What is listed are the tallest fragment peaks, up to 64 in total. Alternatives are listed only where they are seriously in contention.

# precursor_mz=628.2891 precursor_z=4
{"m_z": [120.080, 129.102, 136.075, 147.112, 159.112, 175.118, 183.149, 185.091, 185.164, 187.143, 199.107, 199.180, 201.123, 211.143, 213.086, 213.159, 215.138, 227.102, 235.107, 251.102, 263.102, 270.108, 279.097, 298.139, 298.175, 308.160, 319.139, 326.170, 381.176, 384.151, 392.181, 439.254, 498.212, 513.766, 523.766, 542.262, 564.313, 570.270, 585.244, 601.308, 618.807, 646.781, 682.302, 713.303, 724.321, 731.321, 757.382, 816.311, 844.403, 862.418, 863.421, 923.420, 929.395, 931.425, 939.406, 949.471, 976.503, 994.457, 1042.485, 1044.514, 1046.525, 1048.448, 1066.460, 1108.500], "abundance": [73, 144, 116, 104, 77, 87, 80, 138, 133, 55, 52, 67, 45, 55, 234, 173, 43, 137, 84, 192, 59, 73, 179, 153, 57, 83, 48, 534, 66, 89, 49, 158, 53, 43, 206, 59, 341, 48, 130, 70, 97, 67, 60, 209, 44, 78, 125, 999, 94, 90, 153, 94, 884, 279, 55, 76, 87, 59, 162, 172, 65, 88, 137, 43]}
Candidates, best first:
1. SVEM(+15.99)HHESIPEATPGDNVGFNVK (75%)
2. SVEMH(+15.99)HESIPEATPGDNVGFNVK (10%)
3. SVEMHH(+15.99)ESIPEATPGDNVGFNVK (10%)
Neutral mass: 2509.127 Da
Peak labels (top candidate): 564.313 = y5; 523.766 = y10^2+; 298.139 = b3-18; 129.102 = y1-18; 1066.460 = b9; 147.112 = y1; 1048.448 = b9-18; 159.112 = a2; 949.471 = y9; 120.080 = Imm-F; 646.781 = b11^2+; 1046.525 = y10; 682.302 = b12^2+

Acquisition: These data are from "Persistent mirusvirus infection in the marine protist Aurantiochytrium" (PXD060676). Experimental condition: organism: Aurantiochytrium limacinum; strain: ATCC MYA-1381. The proteins were cleaved with trypsin. Instrument: Orbitrap Fusion Lumos, HCD.